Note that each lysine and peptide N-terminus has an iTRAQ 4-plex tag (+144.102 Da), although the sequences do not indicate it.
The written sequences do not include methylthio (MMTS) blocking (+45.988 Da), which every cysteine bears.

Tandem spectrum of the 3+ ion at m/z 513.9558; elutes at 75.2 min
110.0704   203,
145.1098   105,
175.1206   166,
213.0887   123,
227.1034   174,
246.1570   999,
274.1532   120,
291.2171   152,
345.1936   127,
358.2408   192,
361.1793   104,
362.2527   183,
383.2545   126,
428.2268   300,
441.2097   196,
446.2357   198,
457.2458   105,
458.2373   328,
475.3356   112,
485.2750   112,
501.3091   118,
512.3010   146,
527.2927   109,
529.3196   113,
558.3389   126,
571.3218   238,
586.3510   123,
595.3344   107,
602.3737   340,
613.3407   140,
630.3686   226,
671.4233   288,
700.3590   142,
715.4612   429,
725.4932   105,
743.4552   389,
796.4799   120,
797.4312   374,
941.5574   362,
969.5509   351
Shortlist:
1. VRETLPELPDAR (confidence 0.99)
Chemical formula: C64[13C]3H114N19[15N]O21
Calculated mass: 1538.8538 Da
Share of listed intensity explained: 63%
Bond coverage: 9 of 11
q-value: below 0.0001
Organism: Acidithiobacillus ferrooxidans
Peak assignments: tag ion (145.11), y1 (175.12), internal-PD (213.09), internal-PE (227.10), y2 (246.16), y3 (361.18), b2-NH3 (383.25), y4-NH3 (441.21), y4 (458.24), b7++ (485.28), b3-NH3 (512.30), b3 (529.32), y5 (571.32), a4 (602.37), b4-NH3 (613.34), b4 (630.37), y6 (700.36), a5 (715.46), b5 (743.46), a7 (941.56), b7 (969.55)

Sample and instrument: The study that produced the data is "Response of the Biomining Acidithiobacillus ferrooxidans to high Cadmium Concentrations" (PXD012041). This sample is of Acidithiobacillus ferrooxidans ATCC 53993 origin. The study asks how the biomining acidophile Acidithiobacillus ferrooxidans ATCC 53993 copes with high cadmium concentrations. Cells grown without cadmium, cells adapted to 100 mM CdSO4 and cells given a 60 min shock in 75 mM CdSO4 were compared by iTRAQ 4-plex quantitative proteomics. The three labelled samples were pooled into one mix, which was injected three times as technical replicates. Sample details: strain: ATCC 53993; material: cells; itraq mix: control (114), adapted to 100 mM CdSO4 (115), 60 min shock in 75 mM CdSO4 (116). Cleavage enzyme: trypsin. Analysis was carried out on TripleTOF 5600.